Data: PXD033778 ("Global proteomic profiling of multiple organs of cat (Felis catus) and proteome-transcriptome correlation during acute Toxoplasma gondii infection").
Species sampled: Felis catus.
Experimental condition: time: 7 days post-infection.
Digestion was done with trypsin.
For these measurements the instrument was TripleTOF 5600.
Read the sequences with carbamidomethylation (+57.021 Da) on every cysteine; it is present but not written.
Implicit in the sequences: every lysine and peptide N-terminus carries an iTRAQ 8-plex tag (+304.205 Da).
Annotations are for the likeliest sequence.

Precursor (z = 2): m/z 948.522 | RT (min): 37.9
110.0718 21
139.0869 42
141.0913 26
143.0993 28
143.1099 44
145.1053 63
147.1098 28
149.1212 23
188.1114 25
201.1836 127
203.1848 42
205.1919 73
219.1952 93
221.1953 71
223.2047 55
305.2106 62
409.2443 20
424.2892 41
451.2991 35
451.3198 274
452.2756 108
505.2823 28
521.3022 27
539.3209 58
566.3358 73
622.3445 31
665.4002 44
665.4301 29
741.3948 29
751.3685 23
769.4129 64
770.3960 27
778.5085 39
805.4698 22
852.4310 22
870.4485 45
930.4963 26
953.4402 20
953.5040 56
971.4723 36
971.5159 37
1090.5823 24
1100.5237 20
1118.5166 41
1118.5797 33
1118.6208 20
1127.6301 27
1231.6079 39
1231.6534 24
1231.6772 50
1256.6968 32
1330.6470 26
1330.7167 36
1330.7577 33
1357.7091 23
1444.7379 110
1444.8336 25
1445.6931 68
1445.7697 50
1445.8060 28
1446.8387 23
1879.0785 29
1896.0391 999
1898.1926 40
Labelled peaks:
424.2892	a1
451.3198	y1
452.2756	b1
521.3022	b2-H2O
539.3209	b2
566.3358	y2
622.3445	b3-H2O
769.4129	b4
778.5085	y4
852.4310	b5-H2O
870.4485	b5
953.5040	b6-H2O
971.5159	b6
1090.5823	a7
1118.5797	b7
1231.6534	b8
1256.6968	y8
1330.7167	b9
1445.7697	b10
Rank 1: FSTETTFLVDK 90%
Chemical formula: C73[13C]14H138N18[15N]2O26; Backbone bonds with an ion: 10 of 10; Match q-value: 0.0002; Source protein: Coatomer subunit delta (ARCN1, A0ABI8ACA0); Location: 474-484; Species: Felis catus